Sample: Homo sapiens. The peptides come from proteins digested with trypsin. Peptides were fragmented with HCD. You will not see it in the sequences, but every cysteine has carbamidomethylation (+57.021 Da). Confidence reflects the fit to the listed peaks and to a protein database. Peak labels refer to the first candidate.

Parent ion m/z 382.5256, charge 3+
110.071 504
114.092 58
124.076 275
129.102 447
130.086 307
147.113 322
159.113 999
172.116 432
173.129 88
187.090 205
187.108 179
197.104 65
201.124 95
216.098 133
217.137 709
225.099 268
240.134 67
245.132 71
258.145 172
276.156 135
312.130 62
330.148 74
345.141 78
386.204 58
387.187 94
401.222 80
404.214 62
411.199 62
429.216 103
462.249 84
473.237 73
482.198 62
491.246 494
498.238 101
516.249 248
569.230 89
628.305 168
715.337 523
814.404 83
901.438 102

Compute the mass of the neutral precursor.
M = (m/z − 1.00728) × 3 = 1144.555 Da.

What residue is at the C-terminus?
That is lysine (K).

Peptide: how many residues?
Its length is 10 residues.

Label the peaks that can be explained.
147.113 y1+ | 276.156 y2+ | 404.214 y3+ | 491.246 y4+ | 628.305 y5+ | 715.337 y6+ | 814.404 y7+ | 901.438 y8+ | 245.132 b2+ | 129.102 y1-H2O+ | 130.086 y1-NH3+ | 258.145 y2-H2O+ | 386.204 y3-H2O+ | 387.187 y3-NH3+ | 473.237 y4-H2O+ | 217.137 a2+ | 159.113 internal-SV-CO | 173.129 internal-LS-CO | 187.108 internal-SV | 197.104 internal-SH-CO | 201.124 internal-LS | 216.098 internal-SQ | 225.099 internal-SH | 312.130 internal-SHS | 345.141 internal-SQE | 411.199 internal-SVSH | 482.198 internal-HSQE | 110.071 imm. H

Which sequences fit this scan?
{"MLSVSHSQEK": "high, 99%"}